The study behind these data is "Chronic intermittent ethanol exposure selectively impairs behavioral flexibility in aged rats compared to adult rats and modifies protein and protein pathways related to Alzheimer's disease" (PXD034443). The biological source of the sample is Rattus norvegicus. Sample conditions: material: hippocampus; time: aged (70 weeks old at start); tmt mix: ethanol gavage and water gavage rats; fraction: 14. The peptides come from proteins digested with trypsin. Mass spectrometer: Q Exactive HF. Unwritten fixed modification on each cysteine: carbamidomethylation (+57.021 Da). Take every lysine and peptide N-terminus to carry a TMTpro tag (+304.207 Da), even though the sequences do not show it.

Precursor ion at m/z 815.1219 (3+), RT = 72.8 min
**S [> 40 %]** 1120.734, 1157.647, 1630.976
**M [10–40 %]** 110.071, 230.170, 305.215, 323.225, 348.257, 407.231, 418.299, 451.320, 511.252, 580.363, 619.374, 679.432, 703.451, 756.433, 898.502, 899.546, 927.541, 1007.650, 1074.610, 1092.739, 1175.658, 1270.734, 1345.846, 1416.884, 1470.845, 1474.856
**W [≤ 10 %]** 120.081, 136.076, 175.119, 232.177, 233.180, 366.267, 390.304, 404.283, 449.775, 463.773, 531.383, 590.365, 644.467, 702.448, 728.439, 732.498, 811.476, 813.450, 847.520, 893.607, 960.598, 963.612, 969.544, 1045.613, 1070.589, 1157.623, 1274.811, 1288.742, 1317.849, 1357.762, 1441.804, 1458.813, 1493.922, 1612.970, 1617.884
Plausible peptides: {"VNTHGIFTISTASMVEK": "near certain, 99%"}
Elemental formula: C96[13C]14H181N23[15N]4O32S | Precursor mass error: +0.0 ppm | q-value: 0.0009 | From protein: Heat shock protein 105 kDa (Hsph1, Q66HA8) | Residues: 484-500 | Organism: Rattus norvegicus | Neutral mass: 2442.344 Da
Identified fragments:
- y1, 451.320
- y2, 580.363
- y3, 679.432
- b1, 404.283
- b3, 619.374
- b4, 756.433
- b5, 813.450
- b5 2+, 407.231
- b6 2+, 463.773
- b8-NH3, 1157.623
- a4, 728.439
- immonium H, 110.071
- immonium F, 120.081
- intact tag, 305.215